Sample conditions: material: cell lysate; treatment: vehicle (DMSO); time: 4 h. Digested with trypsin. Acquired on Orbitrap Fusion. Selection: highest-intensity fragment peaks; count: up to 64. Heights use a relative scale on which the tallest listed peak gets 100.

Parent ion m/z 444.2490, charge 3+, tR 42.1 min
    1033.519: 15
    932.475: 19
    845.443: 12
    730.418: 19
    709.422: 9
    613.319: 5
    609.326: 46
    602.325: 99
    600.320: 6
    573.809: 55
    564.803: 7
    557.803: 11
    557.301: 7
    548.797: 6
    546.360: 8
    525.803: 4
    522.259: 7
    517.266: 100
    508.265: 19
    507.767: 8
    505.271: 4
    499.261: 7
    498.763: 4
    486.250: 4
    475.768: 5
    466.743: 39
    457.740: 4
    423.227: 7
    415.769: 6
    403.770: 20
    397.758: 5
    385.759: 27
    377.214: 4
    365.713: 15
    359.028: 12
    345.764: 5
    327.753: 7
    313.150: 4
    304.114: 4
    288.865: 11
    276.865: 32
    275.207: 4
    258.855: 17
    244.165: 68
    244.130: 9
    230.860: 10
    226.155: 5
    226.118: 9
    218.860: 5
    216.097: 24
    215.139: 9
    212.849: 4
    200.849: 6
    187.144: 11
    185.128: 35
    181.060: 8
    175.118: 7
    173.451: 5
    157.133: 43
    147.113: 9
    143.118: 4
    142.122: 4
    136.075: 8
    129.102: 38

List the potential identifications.
IAITSDKPQTTR
Certainty: 99%

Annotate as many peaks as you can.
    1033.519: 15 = y9
    932.475: 19 = y8
    845.443: 12 = y7
    730.418: 19 = y6
    709.422: 9 = ?
    613.319: 5 = ?
    609.326: 46 = y11++
    602.325: 99 = y5
    600.320: 6 = y11-H2O++
    573.809: 55 = y10++
    564.803: 7 = y10-H2O++
    557.803: 11 = ?
    557.301: 7 = ?
    548.797: 6 = ?
    546.360: 8 = ?
    525.803: 4 = ?
    522.259: 7 = ?
    517.266: 100 = y9++
    508.265: 19 = y9-H2O++
    507.767: 8 = ?
    505.271: 4 = y4
    499.261: 7 = ?
    498.763: 4 = ?
    486.250: 4 = ?
    475.768: 5 = ?
    466.743: 39 = y8++
    457.740: 4 = y8-H2O++
    423.227: 7 = y7++
    415.769: 6 = ?
    403.770: 20 = ?
    397.758: 5 = ?
    385.759: 27 = ?
    377.214: 4 = y3
    365.713: 15 = y6++
    359.028: 12 = ?
    345.764: 5 = ?
    327.753: 7 = ?
    313.150: 4 = ?
    304.114: 4 = int TSD
    288.865: 11 = ?
    276.865: 32 = ?
    275.207: 4 = ?
    258.855: 17 = ?
    244.165: 68 = ?
    244.130: 9 = int DK
    230.860: 10 = ?
    226.155: 5 = int KP
    226.118: 9 = int PQ
    218.860: 5 = ?
    216.097: 24 = ?
    215.139: 9 = int IT
    212.849: 4 = ?
    200.849: 6 = ?
    187.144: 11 = int IT-CO
    185.128: 35 = b2
    181.060: 8 = ?
    175.118: 7 = y1
    173.451: 5 = ?
    157.133: 43 = a2
    147.113: 9 = ?
    143.118: 4 = ?
    142.122: 4 = ?
    136.075: 8 = ?
    129.102: 38 = ?

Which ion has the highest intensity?
m/z 517.266 is identified as y9++, representing the last 9 residues (TSDKPQTTR), charge 2+.